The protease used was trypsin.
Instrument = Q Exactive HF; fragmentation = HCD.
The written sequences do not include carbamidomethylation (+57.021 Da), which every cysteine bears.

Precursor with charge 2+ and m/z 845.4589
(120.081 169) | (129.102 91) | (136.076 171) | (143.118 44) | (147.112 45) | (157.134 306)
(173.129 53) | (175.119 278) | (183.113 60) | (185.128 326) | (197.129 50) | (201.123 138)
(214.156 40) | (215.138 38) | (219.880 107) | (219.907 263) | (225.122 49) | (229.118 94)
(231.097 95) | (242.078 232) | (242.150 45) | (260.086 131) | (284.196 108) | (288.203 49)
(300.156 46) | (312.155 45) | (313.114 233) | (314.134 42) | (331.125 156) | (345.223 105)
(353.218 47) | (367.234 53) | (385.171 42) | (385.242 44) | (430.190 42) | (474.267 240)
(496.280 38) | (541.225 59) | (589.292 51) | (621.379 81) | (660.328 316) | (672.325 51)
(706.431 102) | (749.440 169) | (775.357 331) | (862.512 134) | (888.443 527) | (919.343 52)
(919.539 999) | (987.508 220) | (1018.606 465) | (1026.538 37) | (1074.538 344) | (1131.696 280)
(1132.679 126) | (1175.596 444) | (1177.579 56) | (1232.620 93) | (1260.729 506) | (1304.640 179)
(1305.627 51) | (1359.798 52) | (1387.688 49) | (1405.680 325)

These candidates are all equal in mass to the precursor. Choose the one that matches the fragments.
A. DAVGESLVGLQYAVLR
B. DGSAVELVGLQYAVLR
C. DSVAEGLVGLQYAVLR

Candidate B: DGSAVELVGLQYAVLR.

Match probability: 99%
Explained peaks: 136.076 is imm Y, 175.119 is y1, 201.123 is int(VE-CO), 214.156 is int(LQ-CO), 229.118 is int(VE), 242.078 is b3-H2O, 242.150 is int(LQ), 260.086 is b3, 284.196 is int(AVL), 288.203 is y2, 300.156 is int(AVE), 313.114 is b4-H2O, 331.125 is b4, 430.190 is b5, 541.225 is b6-H2O, 621.379 is y5, 672.325 is b7, 749.440 is y6, 862.512 is y7, 919.539 is y8, 1018.606 is y9, 1131.696 is y10, 1232.620 is b12, 1260.729 is y11, 1359.798 is y12